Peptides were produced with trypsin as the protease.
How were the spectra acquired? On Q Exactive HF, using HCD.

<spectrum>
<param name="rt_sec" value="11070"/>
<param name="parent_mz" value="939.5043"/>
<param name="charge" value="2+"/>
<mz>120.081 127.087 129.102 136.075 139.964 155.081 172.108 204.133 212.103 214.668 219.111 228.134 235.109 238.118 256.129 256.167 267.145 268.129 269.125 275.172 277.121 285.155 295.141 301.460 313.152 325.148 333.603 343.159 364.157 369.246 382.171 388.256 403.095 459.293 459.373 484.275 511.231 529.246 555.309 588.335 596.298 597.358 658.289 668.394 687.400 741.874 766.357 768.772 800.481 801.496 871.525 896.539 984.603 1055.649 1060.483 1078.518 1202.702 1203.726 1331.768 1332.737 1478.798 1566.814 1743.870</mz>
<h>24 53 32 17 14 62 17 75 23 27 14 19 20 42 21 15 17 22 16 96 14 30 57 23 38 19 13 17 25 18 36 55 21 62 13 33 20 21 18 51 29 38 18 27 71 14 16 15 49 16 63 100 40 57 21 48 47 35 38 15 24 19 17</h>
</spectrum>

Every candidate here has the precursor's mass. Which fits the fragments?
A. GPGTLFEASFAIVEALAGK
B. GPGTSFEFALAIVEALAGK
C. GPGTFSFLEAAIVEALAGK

Final answer: B, GPGTSFEFALAIVEALAGK.

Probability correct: 99%
Peak assignments:
120.081: immonium F
127.087: a2
129.102: y1-18
155.081: b2
204.133: y2
212.103: b3
219.111: FA internal
235.109: SF internal
238.118: PGT-18 internal
256.129: PGT internal
256.167: ALA internal
275.172: y3
277.121: FE internal
285.155: a4
295.141: b4-18
313.152: b4
343.159: PGTS internal
382.171: b5-18
388.256: y4
459.293: y5
529.246: b6-18
588.335: y6
658.289: b7-18
687.400: y7
800.481: y8
871.525: y9
984.603: y10
1055.649: y11
1078.518: b11
1202.702: y12
1331.768: y13